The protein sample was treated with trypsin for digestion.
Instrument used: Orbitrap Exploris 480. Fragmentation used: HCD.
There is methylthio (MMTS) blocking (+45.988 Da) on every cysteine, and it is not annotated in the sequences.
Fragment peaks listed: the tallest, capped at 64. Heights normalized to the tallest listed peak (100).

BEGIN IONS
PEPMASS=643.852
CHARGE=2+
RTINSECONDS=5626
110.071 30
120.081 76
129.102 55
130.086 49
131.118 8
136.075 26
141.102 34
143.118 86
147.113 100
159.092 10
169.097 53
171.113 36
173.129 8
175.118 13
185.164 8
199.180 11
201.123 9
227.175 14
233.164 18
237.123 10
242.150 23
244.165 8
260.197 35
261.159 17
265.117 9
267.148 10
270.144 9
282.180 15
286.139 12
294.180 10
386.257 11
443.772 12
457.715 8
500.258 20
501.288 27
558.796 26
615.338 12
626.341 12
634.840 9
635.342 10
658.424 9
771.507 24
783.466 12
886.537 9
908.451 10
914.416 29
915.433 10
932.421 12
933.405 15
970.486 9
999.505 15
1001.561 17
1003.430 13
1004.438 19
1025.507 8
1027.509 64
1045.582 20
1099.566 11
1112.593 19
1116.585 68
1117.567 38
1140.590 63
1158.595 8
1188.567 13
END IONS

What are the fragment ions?
y1 147.11 | a2 143.12 | y9 1116.59 | b9 1027.51 | b10 1140.59 | y1-H2O 129.10 | y1-NH3 130.09 | b2 171.11 | y2 260.20 | b8 914.42 | y8++ 501.29 | y9++ 558.80 | y6 771.51 | a10 1112.59 | y8 1001.56 | a9 999.51 | internal-LL 227.18 | b3 286.14 | y10++ 615.34 | y7++ 443.77 | y9-NH3 1099.57 | internal-LL-CO 199.18 | y6++ 386.26 | precursor-NH3++ 635.34 | precursor-H2O++ 634.84 | y7 886.54 | y5 658.42 | b8++ 457.72

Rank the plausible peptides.
GLDDDLRELLK
Match confidence: 0.99

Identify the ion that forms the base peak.
Ion y1 is the peak at m/z 147.113: the last residue (K), charge 1+.